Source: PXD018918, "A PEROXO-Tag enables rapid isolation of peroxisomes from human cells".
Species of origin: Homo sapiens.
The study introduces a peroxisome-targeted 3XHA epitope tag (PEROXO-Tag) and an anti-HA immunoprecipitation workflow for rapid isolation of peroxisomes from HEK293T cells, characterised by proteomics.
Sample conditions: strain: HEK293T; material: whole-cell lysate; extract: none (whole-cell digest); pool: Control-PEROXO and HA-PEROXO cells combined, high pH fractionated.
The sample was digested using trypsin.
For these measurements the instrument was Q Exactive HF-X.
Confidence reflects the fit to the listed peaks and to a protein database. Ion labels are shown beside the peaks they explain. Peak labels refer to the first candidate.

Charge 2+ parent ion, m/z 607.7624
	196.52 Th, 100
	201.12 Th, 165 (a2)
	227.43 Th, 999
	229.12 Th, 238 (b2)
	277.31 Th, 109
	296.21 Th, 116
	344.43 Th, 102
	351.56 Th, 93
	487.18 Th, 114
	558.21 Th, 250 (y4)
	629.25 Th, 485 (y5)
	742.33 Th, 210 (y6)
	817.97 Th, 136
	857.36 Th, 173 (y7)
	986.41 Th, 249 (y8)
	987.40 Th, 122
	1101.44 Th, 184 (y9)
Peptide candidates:
- LDEDLAAYC[Methylthio]R, probability 0.99
Modifications: methylthio (MMTS) blocking on C9
Chemical formula: C50H79N13O18S2
Calculated monoisotopic mass: 1213.5107 Da
Precursor mass error: -0.4 ppm
Taxon: Homo sapiens
Neutral mass: 1213.510 Da
Residues whose order the peaks leave open: A7-R10